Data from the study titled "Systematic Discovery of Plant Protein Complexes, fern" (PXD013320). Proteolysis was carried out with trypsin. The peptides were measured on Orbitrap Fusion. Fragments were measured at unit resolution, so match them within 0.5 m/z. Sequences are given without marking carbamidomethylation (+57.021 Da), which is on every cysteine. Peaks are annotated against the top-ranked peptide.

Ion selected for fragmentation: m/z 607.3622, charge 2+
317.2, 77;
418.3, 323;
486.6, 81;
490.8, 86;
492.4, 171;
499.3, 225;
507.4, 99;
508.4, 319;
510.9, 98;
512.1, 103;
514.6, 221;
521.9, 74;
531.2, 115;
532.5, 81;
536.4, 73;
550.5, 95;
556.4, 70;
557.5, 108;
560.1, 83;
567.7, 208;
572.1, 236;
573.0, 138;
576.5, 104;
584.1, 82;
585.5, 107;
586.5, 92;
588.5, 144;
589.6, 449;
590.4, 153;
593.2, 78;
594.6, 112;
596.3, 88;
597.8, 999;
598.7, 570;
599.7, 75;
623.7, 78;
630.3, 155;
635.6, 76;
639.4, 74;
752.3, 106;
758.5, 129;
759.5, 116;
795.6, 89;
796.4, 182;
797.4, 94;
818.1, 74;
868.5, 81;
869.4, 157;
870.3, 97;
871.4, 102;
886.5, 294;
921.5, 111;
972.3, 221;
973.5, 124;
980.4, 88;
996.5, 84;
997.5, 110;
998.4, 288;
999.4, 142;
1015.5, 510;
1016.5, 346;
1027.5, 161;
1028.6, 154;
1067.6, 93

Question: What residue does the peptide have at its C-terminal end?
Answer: Lysine, symbol K.

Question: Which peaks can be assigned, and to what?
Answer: 317.2 y3, 418.3 y4, 531.2 y5, 630.3 y6, 758.5 y7, 886.5 y8, 1015.5 y9, 508.4 y9++, 796.4 b7, 996.5 b9, 1067.6 b10, 868.5 y8-H2O, 556.4 a5, 797.4 b7 13C, 1016.5 y9 13C

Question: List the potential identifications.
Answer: VVEQQVLTVAK [99%]

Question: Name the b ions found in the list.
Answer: b7, b9 and b10.

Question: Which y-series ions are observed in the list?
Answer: y3, y4, y5, y6, y7, y8 and y9.

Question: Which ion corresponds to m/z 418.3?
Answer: Assignment for m/z 418.3: y4, i.e. the last 4 residues (TVAK), charge 1+.

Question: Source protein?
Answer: Thioredoxin domain-containing protein (KP509_22G022200, A0A8T2S388), residues 9 to 19.